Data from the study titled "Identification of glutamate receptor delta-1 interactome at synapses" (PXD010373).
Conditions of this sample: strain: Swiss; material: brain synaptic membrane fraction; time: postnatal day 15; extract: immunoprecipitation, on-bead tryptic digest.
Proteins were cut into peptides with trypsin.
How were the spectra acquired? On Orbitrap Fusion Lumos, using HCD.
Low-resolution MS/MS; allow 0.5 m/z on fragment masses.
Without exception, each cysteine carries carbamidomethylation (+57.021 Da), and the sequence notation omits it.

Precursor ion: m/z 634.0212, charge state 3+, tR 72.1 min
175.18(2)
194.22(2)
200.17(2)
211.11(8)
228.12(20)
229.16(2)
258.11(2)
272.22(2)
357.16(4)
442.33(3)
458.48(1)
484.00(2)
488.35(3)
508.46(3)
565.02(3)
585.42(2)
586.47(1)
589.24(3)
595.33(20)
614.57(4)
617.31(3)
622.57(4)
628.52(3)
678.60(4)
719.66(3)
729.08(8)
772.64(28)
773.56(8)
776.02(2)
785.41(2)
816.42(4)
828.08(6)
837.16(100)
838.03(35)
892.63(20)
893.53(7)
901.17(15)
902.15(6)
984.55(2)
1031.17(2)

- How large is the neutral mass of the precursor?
  The calculation (m/z − 1.00728) × 3 returns 1899.042 Da.

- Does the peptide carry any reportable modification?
  No, none to report.

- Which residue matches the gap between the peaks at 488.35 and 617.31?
  The difference is 128.96, which corresponds to glutamate (E), residue mass 129.04.

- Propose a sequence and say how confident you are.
  VQESTQVLRELEISLR
Probability: 99%

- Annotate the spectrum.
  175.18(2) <y1>
194.22(2) <none>
200.17(2) <a2>
211.11(8) <b2-NH3>
228.12(20) <b2>
229.16(2) <none>
258.11(2) <none>
272.22(2) <none>
357.16(4) <b3>
442.33(3) <none>
458.48(1) <none>
484.00(2) <none>
488.35(3) <y4>
508.46(3) <y8 2+>
565.02(3) <y9 2+>
585.42(2) <none>
586.47(1) <none>
589.24(3) <none>
595.33(20) <y15-H2O 3+ or y15-NH3 3+>
614.57(4) <y10 2+>
617.31(3) <y5>
622.57(4) <none>
628.52(3) <none>
678.60(4) <y11 2+>
719.66(3) <none>
729.08(8) <y12 2+>
772.64(28) <y13 2+>
773.56(8) <none>
776.02(2) <none>
785.41(2) <none>
816.42(4) <none>
828.08(6) <y14-H2O 2+>
837.16(100) <y14 2+>
838.03(35) <none>
892.63(20) <y15-NH3 2+>
893.53(7) <none>
901.17(15) <y15 2+>
902.15(6) <none>
984.55(2) <none>
1031.17(2) <none>

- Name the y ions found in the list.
  y1, y4, y5, y8, y9, y10, y11, y12, y13, y14 and y15.

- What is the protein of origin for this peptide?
  Formin-like protein 2 (Fmnl2, A2APV2), residues 100 to 115.